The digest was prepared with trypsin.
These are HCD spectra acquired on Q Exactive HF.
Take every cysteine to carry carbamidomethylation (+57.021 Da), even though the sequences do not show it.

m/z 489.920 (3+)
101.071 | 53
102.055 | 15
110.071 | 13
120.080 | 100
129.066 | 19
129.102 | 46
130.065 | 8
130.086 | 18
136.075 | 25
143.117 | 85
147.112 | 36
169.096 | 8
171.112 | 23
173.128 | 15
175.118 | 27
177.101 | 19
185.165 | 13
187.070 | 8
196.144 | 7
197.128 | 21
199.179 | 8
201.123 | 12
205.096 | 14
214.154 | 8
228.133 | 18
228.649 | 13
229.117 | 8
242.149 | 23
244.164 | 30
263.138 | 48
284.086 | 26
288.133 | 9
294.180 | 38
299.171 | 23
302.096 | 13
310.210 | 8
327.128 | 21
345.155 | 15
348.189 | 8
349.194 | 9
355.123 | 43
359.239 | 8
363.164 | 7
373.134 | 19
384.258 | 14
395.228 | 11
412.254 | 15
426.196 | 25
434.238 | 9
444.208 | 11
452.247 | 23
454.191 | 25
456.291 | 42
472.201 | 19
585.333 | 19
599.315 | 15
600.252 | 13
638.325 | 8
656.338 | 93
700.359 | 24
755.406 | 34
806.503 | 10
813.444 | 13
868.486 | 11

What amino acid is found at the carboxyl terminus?
K = lysine.

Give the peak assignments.
y1 +K = 147.112, y2 +F = 294.180, y3 +T = 395.228, y4 +G = 452.247, y5 +F = 599.315, y6 +G = 656.338, y7 +V = 755.406, y8 +L = 868.486, b2 +EG = 187.070, b3 +D = 302.096, b4 +A = 373.134, b5 +V = 472.201, b6 +Q = 600.252, y1-H2O = 129.102, y1-NH3 = 130.086, y4-H2O = 434.238, y6-H2O = 638.325, b3-H2O = 284.086, b4-H2O = 355.123, b5-H2O = 454.191, a1 = 102.055, a5 = 444.208, internal AV-CO = 143.117, internal AV = 171.112, internal GF-CO = 177.101, internal GF = 205.096, internal QL-CO = 214.154, internal VQ = 228.133, internal QL = 242.149, internal AVQ = 299.171, internal GFGT = 363.164, internal AVQL = 412.254, Q immonium = 101.071, F immonium = 120.080

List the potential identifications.
- EGDAVQLVGFGTFK: very strong

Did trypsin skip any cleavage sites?
No missed cleavages.

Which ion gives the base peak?
The ion F immonium gives the peak at m/z 120.080; it corresponds to the immonium ion of phenylalanine.

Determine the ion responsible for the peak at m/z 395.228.
The signal at m/z 395.228 corresponds to y3, namely the last 3 residues (TFK), charge 1+.

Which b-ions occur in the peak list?
b2, b3, b4, b5 and b6.